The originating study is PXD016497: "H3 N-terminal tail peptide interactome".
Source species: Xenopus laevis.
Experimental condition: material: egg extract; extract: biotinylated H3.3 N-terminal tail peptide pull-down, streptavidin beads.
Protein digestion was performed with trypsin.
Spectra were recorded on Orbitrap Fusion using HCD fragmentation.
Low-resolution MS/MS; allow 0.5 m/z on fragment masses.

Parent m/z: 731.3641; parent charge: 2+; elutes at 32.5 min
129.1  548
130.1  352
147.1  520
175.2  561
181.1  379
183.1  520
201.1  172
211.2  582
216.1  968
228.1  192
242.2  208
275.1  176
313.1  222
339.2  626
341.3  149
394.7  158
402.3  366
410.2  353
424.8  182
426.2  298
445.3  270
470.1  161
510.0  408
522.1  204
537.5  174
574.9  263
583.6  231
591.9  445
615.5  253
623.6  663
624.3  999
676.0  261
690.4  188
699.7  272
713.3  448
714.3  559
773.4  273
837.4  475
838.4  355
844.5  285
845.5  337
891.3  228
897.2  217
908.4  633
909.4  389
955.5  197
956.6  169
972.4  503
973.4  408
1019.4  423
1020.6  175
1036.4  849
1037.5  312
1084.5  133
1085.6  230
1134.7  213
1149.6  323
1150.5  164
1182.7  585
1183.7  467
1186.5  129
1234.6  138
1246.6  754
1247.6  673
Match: SQPLQAM[Oxidation]NMGLQK - 75% / SQPLQAMNM[Oxidation]GLQK - 25%
Positional isomers that this scan does not fully resolve.
Measured neutral mass: 1460.714 Da
Explained peaks (best match):
m/z 216.1: b2
m/z 1036.4: y9
m/z 1246.6: y11
m/z 1247.6: y11 13C
m/z 908.4: y8
m/z 129.1: y1-H2O
m/z 147.1: y1
m/z 837.4: y7
m/z 909.4: y8 13C
m/z 1149.6: y10
m/z 1037.5: y9 13C
m/z 426.2: b4
m/z 445.3: y4
m/z 891.3: y8-NH3
m/z 313.1: b3
m/z 690.4: y6
m/z 275.1: y2
m/z 1150.5: y10 13C